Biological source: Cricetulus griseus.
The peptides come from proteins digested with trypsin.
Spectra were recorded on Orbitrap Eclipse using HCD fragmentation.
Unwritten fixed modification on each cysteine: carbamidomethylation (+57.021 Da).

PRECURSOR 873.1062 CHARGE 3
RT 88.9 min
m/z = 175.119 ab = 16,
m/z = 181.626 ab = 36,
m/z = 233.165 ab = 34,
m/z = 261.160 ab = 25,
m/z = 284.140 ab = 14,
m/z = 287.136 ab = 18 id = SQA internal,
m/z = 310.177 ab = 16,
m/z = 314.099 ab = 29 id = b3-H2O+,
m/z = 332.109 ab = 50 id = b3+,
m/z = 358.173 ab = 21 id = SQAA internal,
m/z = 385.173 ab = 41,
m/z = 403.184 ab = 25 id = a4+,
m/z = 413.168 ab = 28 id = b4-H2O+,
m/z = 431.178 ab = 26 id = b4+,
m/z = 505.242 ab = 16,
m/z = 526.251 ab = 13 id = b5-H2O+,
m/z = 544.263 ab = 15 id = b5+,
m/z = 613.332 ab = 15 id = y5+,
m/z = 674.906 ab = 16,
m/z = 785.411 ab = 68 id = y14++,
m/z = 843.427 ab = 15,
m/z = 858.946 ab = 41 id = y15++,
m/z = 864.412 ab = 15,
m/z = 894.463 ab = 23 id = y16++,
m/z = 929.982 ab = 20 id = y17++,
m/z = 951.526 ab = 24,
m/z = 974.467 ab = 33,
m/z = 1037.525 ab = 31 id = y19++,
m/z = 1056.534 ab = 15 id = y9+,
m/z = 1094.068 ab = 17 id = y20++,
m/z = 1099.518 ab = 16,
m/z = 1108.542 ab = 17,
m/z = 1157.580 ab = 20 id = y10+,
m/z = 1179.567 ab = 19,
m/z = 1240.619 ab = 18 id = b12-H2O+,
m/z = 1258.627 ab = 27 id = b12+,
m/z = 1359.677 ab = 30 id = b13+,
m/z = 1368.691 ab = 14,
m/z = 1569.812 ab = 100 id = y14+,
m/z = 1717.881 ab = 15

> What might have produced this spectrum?
ESDVLSQAAFPLTTTENSLSHLEK (prob. 99%)

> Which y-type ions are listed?
y5, y9, y10, y14, y15, y16, y17, y19 and y20.

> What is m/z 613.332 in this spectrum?
The m/z 613.332 peak is y5+, meaning the last 5 residues (SHLEK), charge 1+.